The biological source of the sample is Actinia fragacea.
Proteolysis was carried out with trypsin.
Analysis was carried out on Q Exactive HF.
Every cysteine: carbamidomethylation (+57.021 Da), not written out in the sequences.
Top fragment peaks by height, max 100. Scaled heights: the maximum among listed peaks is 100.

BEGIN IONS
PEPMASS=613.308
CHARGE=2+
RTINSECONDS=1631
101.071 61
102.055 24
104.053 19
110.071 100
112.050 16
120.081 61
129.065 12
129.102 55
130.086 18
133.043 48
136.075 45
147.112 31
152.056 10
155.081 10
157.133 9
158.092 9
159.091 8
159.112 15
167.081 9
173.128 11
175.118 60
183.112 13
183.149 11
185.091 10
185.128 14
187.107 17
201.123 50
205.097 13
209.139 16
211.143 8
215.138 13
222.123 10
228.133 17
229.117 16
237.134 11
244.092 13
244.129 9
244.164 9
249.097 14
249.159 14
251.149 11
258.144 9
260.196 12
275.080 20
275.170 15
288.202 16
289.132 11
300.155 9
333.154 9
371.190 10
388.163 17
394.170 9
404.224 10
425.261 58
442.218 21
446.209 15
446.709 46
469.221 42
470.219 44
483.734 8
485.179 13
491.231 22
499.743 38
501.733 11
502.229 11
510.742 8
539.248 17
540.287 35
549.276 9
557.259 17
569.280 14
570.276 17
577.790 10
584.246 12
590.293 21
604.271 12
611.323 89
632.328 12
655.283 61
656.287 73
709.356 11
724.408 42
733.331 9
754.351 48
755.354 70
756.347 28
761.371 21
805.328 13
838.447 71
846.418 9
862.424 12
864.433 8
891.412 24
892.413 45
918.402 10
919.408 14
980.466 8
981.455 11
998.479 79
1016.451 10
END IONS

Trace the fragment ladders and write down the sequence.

The precursor at m/z 613.308, charge 2+, has a neutral mass of 1224.601 Da.

Reading the y ions from the C-terminus, with water plus a proton (19.018) as the start:
y1 175.118: +156.100 = R
y2 288.202: +113.084 = L/I
y3 425.261: +137.059 = H
y4 540.287: +115.026 = D
y5 611.323: +71.036 = A
y6 724.408: +113.085 = L/I
y7 838.447: +114.039 = N
y8 998.479: +160.032 = C(+57.02)
Delta (MH+ - last y): 227.13 = a gap that could be A + R, or L/I + N, or Q + V

b ladder as read from the N-terminus, with a proton (1.007) as the base:
b(n) 129.065: +128.058 = a gap that could be Q, or A + G
b(n) 228.133: +99.068 = V
b(n) 388.163: +160.030 = C(+57.02)

What the steps support is [128.058]VCNLADHLR; they leave the rest open. Read L as L or I.

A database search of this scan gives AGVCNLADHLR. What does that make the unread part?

The gap of 128.058 is AG, calculated 128.059.
The whole peptide comes to 1224.603 Da, against 1224.601 measured.

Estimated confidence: 99%
Matched peaks: 110.071 = Imm-H | 611.323 = y5 | 998.479 = y8 | 838.447 = y7 | 101.071 = a2 | 175.118 = y1 | 425.261 = y3 | 133.043 = Imm-C(cam) | 724.408 = y6 | 499.743 = y8++ | 540.287 = y4 | 491.231 = y8-NH3++ | 388.163 = b4 | 228.133 = b3 | 288.202 = y2 | 569.280 = y10-NH3++ | 485.179 = b5-NH3 | 129.065 = b2 | 981.455 = y8-NH3 | 577.790 = y10++ | 300.155 = int(LAD) | 549.276 = y9++ | 158.092 = y1-NH3 | 980.466 = y8-H2O